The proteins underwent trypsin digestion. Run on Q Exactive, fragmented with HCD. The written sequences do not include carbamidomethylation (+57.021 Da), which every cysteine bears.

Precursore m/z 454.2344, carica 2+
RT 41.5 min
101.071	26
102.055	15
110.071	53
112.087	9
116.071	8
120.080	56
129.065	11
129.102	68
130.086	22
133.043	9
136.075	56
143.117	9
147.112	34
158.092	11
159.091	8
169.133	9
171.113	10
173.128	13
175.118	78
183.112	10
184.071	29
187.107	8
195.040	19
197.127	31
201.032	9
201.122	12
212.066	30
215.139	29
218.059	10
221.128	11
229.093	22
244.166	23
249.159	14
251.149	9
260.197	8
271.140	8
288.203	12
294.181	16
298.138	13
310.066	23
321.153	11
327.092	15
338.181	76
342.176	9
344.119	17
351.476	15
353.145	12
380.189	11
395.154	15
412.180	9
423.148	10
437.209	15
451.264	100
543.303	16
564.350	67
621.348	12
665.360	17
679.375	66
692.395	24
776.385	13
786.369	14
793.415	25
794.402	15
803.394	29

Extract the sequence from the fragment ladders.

The precursor ion at m/z 454.2344 carries charge 2+, so its neutral mass is 906.454 Da.

Series: y; read from: C-terminus; start: water plus a proton (19.018):
y1 175.118: +156.100 = R
y2 338.181: +163.063 = Y
y3 451.264: +113.083 = L/I
y4 564.350: +113.086 = L/I
y5 679.375: +115.025 = D
y6 793.415: +114.040 = N
Between the last y ion and the whole peptide (MH+): 114.05 = N

Reading the b ions from the N-terminus, with a proton (1.007) as the start:
b2 229.093: +228.086 = tentatively M + P, or N + N, order unknown
b3 344.119: +115.026 = D

This spectrum was matched to NNDLLYR, which has a computed mass of 906.456 Da. Note that the steps do not separate L from I.

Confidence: 99%
Fragment annotation: {"Imm-R-NH3": 112.087, "Imm-Y": 136.075, "y1-NH3": 158.092, "y1": 175.118, "b2-NH3": 212.066, "b2": 229.093, "y2-NH3": 321.153, "b3-NH3": 327.092, "y2": 338.181, "b3": 344.119, "y3": 451.264, "y4": 564.350, "y5": 679.375, "y6-NH3": 776.385, "y6": 793.415}